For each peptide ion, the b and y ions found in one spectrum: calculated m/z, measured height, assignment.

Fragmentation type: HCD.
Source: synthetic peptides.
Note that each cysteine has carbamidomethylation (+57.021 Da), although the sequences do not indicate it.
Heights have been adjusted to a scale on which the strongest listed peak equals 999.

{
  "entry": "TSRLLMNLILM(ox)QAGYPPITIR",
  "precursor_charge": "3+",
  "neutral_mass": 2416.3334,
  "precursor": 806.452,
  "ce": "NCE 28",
  "msms": [[696.440,999,"y6"],[916.525,831,"y8"],[1042.608,409,"b9"],[348.724,301,"y6++"],[987.562,263,"y9"],[1155.692,241,"b10"],[929.524,233,"b8"],[751.415,221,"b13++"],[1115.621,160,"y10"],[859.504,133,"y7"],[465.265,120,"b8++"],[521.807,110,"b9++"],[389.251,109,"y3"],[578.350,80,"b10++"],[599.388,80,"y5"],[1262.656,80,"y11"],[816.440,79,"b7"],[1302.727,72,"b11"],[715.897,69,"b12++"],[175.119,67,"y1"],[1375.740,50,"y12"],[779.926,49,"b14++"],[571.356,48,"b5"],[651.867,48,"b11++"],[702.397,47,"b6"],[861.458,46,"b15++"],[1721.908,43,"b15"],[688.374,32,"y12++"],[631.832,30,"y11++"],[288.203,30,"y2"],[300.197,24,"y5++"],[408.723,18,"b7++"]]
}

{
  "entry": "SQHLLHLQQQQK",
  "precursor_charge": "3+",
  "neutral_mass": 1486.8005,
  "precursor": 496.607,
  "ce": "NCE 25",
  "msms": [[636.862,999,"y10++"],[216.098,189,"b2"],[568.333,185,"y9++"],[479.267,175,"b8++"],[511.791,97,"y8++"],[358.696,97,"b6++"],[659.347,91,"y5"],[772.431,77,"y6"],[455.249,69,"y7++"],[607.325,65,"b10++"],[386.719,61,"y6++"],[353.157,61,"b3"],[716.384,55,"b6"],[531.289,46,"y4"],[543.296,43,"b9++"],[415.238,42,"b7++"],[466.241,38,"b4"],[147.113,36,"y1"],[671.355,35,"b11++"],[579.325,33,"b5"],[1022.574,31,"y8"],[909.490,22,"y7"],[275.171,12,"y2"],[957.526,12,"b8"],[403.230,11,"y3"],[829.468,9,"b7"],[330.177,5,"y5++"],[1085.585,4,"b9"],[700.891,4,"y11++"],[1213.644,3,"b10"]]
}

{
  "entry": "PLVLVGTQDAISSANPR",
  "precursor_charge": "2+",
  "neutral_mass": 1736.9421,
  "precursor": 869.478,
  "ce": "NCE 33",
  "msms": [[310.213,999,"b3"],[1216.592,899,"y12"],[211.144,836,"b2"],[423.297,475,"b4"],[1315.660,418,"y13"],[815.437,260,"y8"],[1428.744,246,"y14"],[631.316,199,"y6"],[1159.570,156,"y11"],[930.464,153,"y9"],[1058.522,146,"y10"],[272.172,101,"y2"],[522.365,97,"b5"],[1527.812,88,"y15"],[744.400,76,"y7"],[544.284,66,"y5"],[175.119,36,"y1"],[579.386,31,"b6"],[386.215,29,"y3"],[457.252,28,"y4"],[658.334,17,"y13++"],[923.520,12,"b9"],[714.876,12,"y14++"]]
}

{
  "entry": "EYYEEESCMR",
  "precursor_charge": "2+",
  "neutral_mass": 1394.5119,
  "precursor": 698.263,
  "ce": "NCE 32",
  "msms": [[811.307,999,"y6"],[940.350,884,"y7"],[1103.413,850,"y8"],[293.113,669,"b2"],[682.265,611,"y5"],[553.222,550,"y4"],[175.119,156,"y1"],[466.190,154,"y3"],[306.159,73,"y2"],[456.177,34,"b3"],[1266.477,29,"y9"]]
}

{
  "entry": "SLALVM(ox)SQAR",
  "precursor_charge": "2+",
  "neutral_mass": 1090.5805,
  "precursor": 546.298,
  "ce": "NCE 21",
  "msms": [[707.350,999,"y6"],[446.239,967,"y8++"],[608.282,779,"y5"],[272.160,723,"b3"],[891.472,661,"y8"],[201.123,605,"b2"],[820.435,517,"y7"],[385.245,412,"b4"],[410.721,253,"y7++"],[461.247,237,"y4"],[484.313,222,"b5"],[246.156,101,"y2"],[354.179,96,"y6++"],[631.348,85,"b6"],[175.119,84,"y1"],[374.215,61,"y3"],[502.781,46,"y9++"],[917.476,41,"b9"],[846.439,38,"b8"],[718.380,26,"b7"]]
}

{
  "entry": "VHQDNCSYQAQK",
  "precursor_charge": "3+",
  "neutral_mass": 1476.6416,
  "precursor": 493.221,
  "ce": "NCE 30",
  "msms": [[637.330,999,"y5"],[724.362,942,"y6"],[346.208,694,"y3"],[474.267,620,"y4"],[594.263,543,"b5"],[297.635,465,"b5++"],[147.113,331,"y1"],[480.220,328,"b4"],[237.135,322,"b2"],[841.326,185,"b7"],[275.171,184,"y2"],[365.193,178,"b3"],[754.294,169,"b6"],[377.650,165,"b6++"],[319.169,57,"y5++"],[442.700,40,"y7++"],[1004.389,40,"b8"]]
}

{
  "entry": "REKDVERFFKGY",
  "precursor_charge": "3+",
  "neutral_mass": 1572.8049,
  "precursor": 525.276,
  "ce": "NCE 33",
  "msms": [[668.362,999,"b10++"],[182.081,582,"y1"],[239.103,347,"y2"],[529.273,333,"b4"],[696.873,258,"b11++"],[604.315,255,"b9++"],[523.277,169,"y8++"],[457.246,90,"b7++"],[367.198,63,"y3"],[530.780,61,"b8++"],[757.384,52,"b6"],[286.151,31,"b2"],[414.246,27,"b3"],[409.221,26,"y6++"],[265.140,20,"b4++"]]
}

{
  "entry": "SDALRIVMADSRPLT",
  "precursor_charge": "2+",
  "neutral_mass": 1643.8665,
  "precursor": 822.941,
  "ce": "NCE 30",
  "msms": [[573.336,999,"y5"],[721.911,755,"y13++"],[1072.546,721,"b10"],[658.343,282,"b12++"],[763.411,89,"b14++"],[330.202,83,"y3"],[989.508,77,"y9"],[890.440,75,"y8"],[274.103,66,"b3"],[543.289,55,"b5"],[1102.593,52,"y10"],[759.400,37,"y7"],[886.482,29,"b8"],[755.441,29,"b7"],[688.362,26,"y6"],[957.519,25,"b9"],[203.066,16,"b2"],[1159.578,16,"b11"],[233.150,14,"y2"],[387.187,10,"b4"]]
}

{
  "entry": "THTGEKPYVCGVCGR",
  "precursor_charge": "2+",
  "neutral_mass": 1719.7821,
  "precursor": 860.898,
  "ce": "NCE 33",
  "msms": [[1067.476,999,"y9"],[239.114,569,"b2"],[1381.635,282,"y12"],[1482.683,249,"y13"],[1195.571,216,"y10"],[526.226,155,"b5"],[340.162,140,"b3"],[741.845,126,"y13++"],[708.292,125,"y6"],[810.375,120,"y14++"],[654.321,99,"b6"],[807.360,66,"y7"],[970.423,57,"y8"],[548.261,52,"y5"],[598.289,46,"y10++"]]
}